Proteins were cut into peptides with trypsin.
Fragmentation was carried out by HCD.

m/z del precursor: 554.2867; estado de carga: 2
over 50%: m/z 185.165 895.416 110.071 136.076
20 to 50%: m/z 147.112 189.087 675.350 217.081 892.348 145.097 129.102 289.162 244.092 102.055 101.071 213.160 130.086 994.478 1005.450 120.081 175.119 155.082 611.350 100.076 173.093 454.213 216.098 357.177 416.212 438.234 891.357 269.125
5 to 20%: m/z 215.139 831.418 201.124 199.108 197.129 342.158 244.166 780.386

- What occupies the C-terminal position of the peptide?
  Lysine (K)

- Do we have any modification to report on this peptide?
  No modifications to list.

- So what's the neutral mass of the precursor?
  Computed: 1106.559 Da. Method: (m/z − 1.00728) × 2.

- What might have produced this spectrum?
  IVDNLDYQK
Probability: 99%
Other candidates: n/a

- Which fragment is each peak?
    101.07 immonium Q
  129.10 y1-H2O
  130.09 y1-NH3
  136.08 immonium Y
  147.11 y1
  185.17 a2
  213.16 b2
  438.23 y3
  780.39 y6
  895.42 y7
  994.48 y8

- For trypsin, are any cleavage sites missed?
  The peptide contains none.

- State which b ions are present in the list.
  b2.

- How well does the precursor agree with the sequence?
  Error -1.8 ppm vs. calculated m/z 554.2877.